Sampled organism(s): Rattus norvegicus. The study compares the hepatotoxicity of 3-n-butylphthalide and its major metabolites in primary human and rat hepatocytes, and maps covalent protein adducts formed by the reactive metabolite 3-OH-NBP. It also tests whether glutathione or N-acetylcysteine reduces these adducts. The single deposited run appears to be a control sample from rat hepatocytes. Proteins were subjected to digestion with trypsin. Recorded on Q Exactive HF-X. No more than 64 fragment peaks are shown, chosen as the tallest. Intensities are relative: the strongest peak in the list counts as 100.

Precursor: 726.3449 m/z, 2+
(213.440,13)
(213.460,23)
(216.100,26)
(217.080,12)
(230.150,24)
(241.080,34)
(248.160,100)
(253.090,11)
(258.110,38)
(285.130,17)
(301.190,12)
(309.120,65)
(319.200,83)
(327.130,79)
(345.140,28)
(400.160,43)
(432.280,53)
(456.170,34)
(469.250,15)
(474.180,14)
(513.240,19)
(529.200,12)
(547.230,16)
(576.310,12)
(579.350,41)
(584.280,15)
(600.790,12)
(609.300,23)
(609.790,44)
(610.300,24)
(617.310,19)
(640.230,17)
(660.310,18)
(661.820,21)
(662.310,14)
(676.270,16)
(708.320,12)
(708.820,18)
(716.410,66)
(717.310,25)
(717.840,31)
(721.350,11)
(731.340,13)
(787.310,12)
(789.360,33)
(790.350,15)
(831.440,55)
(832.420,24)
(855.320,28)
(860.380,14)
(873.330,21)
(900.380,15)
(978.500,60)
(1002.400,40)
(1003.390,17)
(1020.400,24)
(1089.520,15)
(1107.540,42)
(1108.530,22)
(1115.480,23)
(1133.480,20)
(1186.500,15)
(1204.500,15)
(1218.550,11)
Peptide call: ESQEFDHFLATK
Chance of being right: 99%
PTMs: none
Chemical formula: C65H94N16O22
Monoisotopic mass: 1450.6729 Da
Precursor error: +1.6 ppm
Bond coverage: 10 of 11
Protein's organism: Rattus norvegicus
Peptide ends: one end was not made by the enzyme
Peak annotations:
217.08: b2
230.15: y2-H2O
248.16: y2
253.09: int. DH
258.11: int. QE
301.19: y3-H2O
319.20: y3
327.13: b3-H2O
345.14: b3
400.16: int. FDH
432.28: y4
456.17: b4-H2O
474.18: b4
513.24: int. DHFL
529.20: int. EFDH
547.23: int. FDHF
579.35: y5
609.30: y10-H2O(2+)
609.79: y10-NH3(2+)
661.82: y11(2+)
716.41: y6
717.84: precursor-NH3(2+)
831.44: y7
855.32: b7-H2O
873.33: b7
978.50: y8
1002.40: b8-H2O
1003.39: b8-NH3
1020.40: b8
1089.52: y9-H2O
1107.54: y9
1115.48: b9-H2O
1133.48: b9
1186.50: b10-H2O